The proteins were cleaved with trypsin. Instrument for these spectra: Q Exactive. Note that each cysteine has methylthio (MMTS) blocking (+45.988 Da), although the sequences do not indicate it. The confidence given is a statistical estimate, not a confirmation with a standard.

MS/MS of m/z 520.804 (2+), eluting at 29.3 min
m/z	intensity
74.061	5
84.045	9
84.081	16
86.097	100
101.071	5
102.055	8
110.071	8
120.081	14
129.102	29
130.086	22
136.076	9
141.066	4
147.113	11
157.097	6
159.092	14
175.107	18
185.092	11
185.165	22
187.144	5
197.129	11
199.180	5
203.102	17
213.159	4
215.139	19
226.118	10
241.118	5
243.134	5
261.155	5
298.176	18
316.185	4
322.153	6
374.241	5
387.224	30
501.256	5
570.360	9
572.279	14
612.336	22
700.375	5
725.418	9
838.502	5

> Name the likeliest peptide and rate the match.
* EIVEPVLNK (prob. 99%)

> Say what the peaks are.
86.097,imm. L/I
129.102,y1-H2O
130.086,y1-NH3
215.139,a2
84.081,imm. K-NH3
147.113,y1
570.360,y5
84.045,imm. E-H2O
102.055,a1
261.155,y2
374.241,y3
243.134,b2

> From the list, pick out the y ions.
y1, y2, y3 and y5.

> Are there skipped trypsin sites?
It has none.

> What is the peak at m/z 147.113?
m/z 147.113 = y1; the last residue (K), charge 1+.